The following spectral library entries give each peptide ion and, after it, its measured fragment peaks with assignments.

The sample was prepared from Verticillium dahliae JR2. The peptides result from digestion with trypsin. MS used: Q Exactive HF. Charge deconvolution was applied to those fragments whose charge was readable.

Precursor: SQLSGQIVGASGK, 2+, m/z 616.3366
86.10 115 immonium L/I
101.07 33 immonium Q
102.06 30
105.07 330
110.07 39
129.10 108 y1-18
130.09 35 y1-17
147.11 51 y1
164.03 28
171.08 13
173.13 12 int. LS-28
175.12 13
181.06 188
188.10 43 a2
198.09 34 b2-18
199.07 95 b2-17
200.14 13
201.12 51 int. LS
202.08 17
204.13 68 y2
216.10 999 b2
224.77 14
273.12 66 int. SGQ
284.16 26
291.17 122 y3
299.17 17 int. GQI
311.17 27 b3-18
312.16 35 b3-17
329.18 102 b3
362.21 48 y4
386.20 68 int. QLSG
419.22 315 y5
485.27 14
518.29 191 y6
613.34 14
631.38 134 y7
742.42 13 y8-17
816.46 198 y9
903.49 449 y10
1016.57 306 y11
Reliability: 99%

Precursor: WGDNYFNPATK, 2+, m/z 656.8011
120.08 215 immonium F
129.10 229 y1-18
130.07 260
130.09 126 y1-17
132.08 162
136.08 461 immonium Y
143.12 146
147.11 185 y1
159.09 999 immonium W
170.06 398
171.11 82
199.09 76
201.12 112
207.11 150
227.08 172
235.11 138
244.11 84 b2
248.16 225 y2
270.15 89 int. PAT
342.11 140
359.13 94 b3
398.24 77 y4-18
416.25 798 y4
428.16 110
438.27 301
456.15 170 b4-17
530.30 235 y5
589.32 80
591.22 128
619.21 88 b5-17
622.36 197
677.36 409 y6
735.45 84
840.43 187 y7
865.46 81
954.47 143 y8
1069.50 136 y9
1126.52 304 y10
1207.62 125
1313.75 164
Reliability: 99%

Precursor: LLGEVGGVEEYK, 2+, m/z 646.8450
110.07 39
120.08 113
129.10 205 y1-18
130.09 43 y1-17
136.08 201 immonium Y
147.11 55 y1
157.06 105
159.08 54 int. GE-28
159.09 70
171.11 45 int. LG
175.07 58
175.12 162
187.07 138 int. GE
199.18 943 a2
203.07 122
216.10 44
227.18 353 b2
274.19 97
284.20 100 b3
286.14 47
300.16 155 int. LGE
310.18 123 y2
318.09 225
385.24 49
399.22 42 int. LGEV
413.23 102
439.22 51 y3
484.26 105
568.26 91 y4
685.38 43
686.32 169
781.37 544 y7
785.39 224
880.44 382 y8
895.52 42
898.47 36
1066.50 922 y10
1115.53 91
1274.68 335
1292.68 999
Reliability: 90%

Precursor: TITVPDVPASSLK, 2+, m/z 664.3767
115.09 52
120.08 75
129.10 153 y1-18
130.09 29 y1-17
136.08 59
147.11 106 y1
155.12 80
173.13 83
175.12 68
183.11 148
187.14 320 a2
193.10 25
198.12 58
200.14 470
213.09 54
215.14 176 b2
226.12 326
228.13 68
240.13 43
258.14 56
298.18 307 b3-18
316.19 119 b3
339.20 98
369.25 24
389.24 46
397.24 81 b4-18
468.24 60
602.35 196 y6
632.36 138
701.42 98 y7
711.36 26
744.39 44
761.41 144
787.91 43
874.49 334
913.50 533 y9
1002.55 48
1082.57 100
1099.60 999
1113.61 73 y11
Reliability: 99%

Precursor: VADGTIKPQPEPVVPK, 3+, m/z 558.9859
129.10 452 y1-18
143.12 999 a2
147.11 245 y1
169.13 67 int. PV-28
171.11 365 b2
173.13 436
185.16 155
197.13 106 int. PV
198.12 60 int. PQ-28
201.12 473
223.59 56
226.12 130 int. PQ
226.16 194 y2-18
228.13 106
242.18 66 int. IK
244.17 957 y2
256.09 66 int. DGT-18
274.10 147 int. DGT
286.14 60 b3
288.20 55
296.20 113 int. PVV
314.21 194
327.13 54
343.23 50 y3
369.18 63
522.29 111 int. PEPVV
539.35 200 y5
587.32 56
588.33 134
690.34 61
702.35 231
703.35 503
747.40 117
765.45 158 y7
801.41 141
802.42 370
875.50 61 y8-18
915.50 106
990.56 481 y9
1261.66 107
Reliability: 99%